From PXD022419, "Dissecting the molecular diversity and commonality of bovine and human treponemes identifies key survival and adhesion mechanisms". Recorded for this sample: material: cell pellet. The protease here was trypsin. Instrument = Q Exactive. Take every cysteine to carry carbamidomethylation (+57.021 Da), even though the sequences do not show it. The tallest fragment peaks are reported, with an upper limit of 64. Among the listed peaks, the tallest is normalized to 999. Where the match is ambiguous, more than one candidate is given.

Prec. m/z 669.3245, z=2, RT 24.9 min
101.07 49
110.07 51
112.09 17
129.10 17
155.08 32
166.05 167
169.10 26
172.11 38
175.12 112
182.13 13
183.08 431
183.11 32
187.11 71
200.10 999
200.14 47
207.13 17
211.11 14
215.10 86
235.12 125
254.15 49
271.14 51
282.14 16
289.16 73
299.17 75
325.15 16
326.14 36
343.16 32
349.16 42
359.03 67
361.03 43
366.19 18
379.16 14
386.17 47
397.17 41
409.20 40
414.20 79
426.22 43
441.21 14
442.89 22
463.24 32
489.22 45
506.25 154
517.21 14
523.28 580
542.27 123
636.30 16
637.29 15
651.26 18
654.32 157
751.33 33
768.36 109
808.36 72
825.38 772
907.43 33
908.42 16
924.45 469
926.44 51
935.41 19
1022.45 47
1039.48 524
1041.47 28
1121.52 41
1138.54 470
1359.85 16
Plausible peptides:
1. AQVDVGNMPHNR | very strong
Modifications: none | Elemental formula: C54H88N20O18S | Theoretical neutral mass: 1336.6306 Da | Precursor mass error: +2.9 ppm | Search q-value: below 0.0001
Assigned peaks: 175.12 y1; 289.16 y2; 426.22 y3; 523.28 y4; 654.32 y5; 768.36 y6; 825.38 y7; 924.45 y8; 1039.48 y9; 1138.54 y10; 200.10 b2; 299.17 b3; 414.20 b4; 409.20 y3-NH3; 506.25 y4-NH3; 637.29 y5-NH3; 751.33 y6-NH3; 808.36 y7-NH3; 907.43 y8-NH3; 1022.45 y9-NH3; 1121.52 y10-NH3; 183.08 b2-NH3; 282.14 b3-NH3; 397.17 b4-NH3; 172.11 a2; 187.11 int(VD-CO); 207.13 int(PH-CO); 215.10 int(VD); 235.12 int(PH); 271.14 int(VGN); 343.16 int(QVD); 349.16 int(PHN); 386.17 int(DVGN); 101.07 immonium Q; 110.07 immonium H; 112.09 immonium R-NH3